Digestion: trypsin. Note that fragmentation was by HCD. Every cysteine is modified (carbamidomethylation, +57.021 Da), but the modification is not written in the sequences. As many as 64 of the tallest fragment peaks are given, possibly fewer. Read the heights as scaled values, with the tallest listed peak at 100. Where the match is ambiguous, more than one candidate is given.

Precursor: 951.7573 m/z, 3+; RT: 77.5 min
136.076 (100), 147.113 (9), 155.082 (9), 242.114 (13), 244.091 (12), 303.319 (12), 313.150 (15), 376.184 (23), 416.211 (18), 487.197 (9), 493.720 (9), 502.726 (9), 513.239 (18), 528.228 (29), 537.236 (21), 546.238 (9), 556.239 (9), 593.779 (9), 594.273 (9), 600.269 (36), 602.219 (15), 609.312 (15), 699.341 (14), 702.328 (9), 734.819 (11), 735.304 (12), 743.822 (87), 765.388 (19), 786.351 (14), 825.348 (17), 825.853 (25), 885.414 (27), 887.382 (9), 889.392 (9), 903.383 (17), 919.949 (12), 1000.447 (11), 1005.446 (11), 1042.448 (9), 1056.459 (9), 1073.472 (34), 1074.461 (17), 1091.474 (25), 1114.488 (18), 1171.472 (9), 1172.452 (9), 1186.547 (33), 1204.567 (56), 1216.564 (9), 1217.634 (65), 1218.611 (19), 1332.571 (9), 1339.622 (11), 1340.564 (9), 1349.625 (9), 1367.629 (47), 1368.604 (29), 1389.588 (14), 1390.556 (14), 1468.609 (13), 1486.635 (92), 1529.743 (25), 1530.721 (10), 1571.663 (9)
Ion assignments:
147.113 → y1
376.184 → y4
513.239 → y5
600.269 → y6
699.341 → y7
885.414 → y8
1000.447 → y9
1114.488 → y10
1332.571 → y12
1389.588 → y13
1486.635 → y14
743.822 → y14(2+)
825.348 → y15(2+)
702.328 → b7
903.383 → b9
502.726 → b10(2+)
1091.474 → b11
546.238 → b11(2+)
1204.567 → b12
1367.629 → b13
1468.609 → y14-18
734.819 → y14-18(2+)
735.304 → y14-17(2+)
1368.604 → y26-18(2+)
493.720 → b10-18(2+)
1073.472 → b11-18
1074.461 → b11-17
537.236 → b11-18(2+)
1186.547 → b12-18
593.779 → b12-18(2+)
594.273 → b12-17(2+)
1349.625 → b13-18
1339.622 → a13
155.082 → int PG
242.114 → int PGS
416.211 → int NTSL
487.197 → int PGSMN
602.219 → int PGSMND
136.076 → immonium Y
825.853 → y15(2+) M+1
Call: VASSHGYSNTSLYPGSMNDWVSHGGDK, probability 99%
Monoisotopic mass: 2852.2460 Da
Mass error: +1.4 ppm
Intensity explained: 72%
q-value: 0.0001
Precursor neutral mass: 2852.250 Da
Residues whose order the peaks leave open: V1-Y7, S8-N9, S16-M17, G24-D26